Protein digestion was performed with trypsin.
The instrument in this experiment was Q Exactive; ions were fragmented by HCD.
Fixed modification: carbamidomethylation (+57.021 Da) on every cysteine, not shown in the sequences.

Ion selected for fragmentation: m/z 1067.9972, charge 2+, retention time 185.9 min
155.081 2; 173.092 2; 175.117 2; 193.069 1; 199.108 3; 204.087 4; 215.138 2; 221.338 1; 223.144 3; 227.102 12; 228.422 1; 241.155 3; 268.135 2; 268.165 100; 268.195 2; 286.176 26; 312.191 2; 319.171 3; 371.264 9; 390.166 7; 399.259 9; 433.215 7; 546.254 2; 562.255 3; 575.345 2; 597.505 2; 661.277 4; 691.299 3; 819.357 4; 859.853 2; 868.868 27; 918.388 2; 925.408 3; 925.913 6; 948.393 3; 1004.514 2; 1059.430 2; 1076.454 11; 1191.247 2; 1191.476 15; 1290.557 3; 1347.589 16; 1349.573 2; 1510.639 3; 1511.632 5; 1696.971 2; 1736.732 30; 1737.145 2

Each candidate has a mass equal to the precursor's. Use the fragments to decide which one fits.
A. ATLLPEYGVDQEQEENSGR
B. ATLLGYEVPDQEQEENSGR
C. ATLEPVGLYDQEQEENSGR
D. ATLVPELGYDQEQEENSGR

A, peptide ATLLPEYGVDQEQEENSGR. Matched fragment ions of the b and y series: 18 for A, 15 for B, 12 for C and 12 for D.

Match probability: 0.99
Assigned peaks: 175.117 (y1+), 319.171 (y3+), 433.215 (y4+), 562.255 (y5+), 691.299 (y6+), 819.357 (y7+), 948.393 (y8+), 1076.454 (y9+), 1191.476 (y10+), 1290.557 (y11+), 1347.589 (y12+), 1510.639 (y13+), 1736.732 (y15+), 868.868 (y15++), 925.408 (y16++), 173.092 (b2+), 286.176 (b3+), 399.259 (b4+), 1059.430 (y9-NH3+), 859.853 (y15-H2O++), 155.081 (b2-H2O+), 268.165 (b3-H2O+), 371.264 (a4+), 199.108 (internal PE-CO), 215.138 (internal TL), 227.102 (internal PE), 390.166 (internal PEY), 546.254 (internal PEYGV), 661.277 (internal PEYGVD)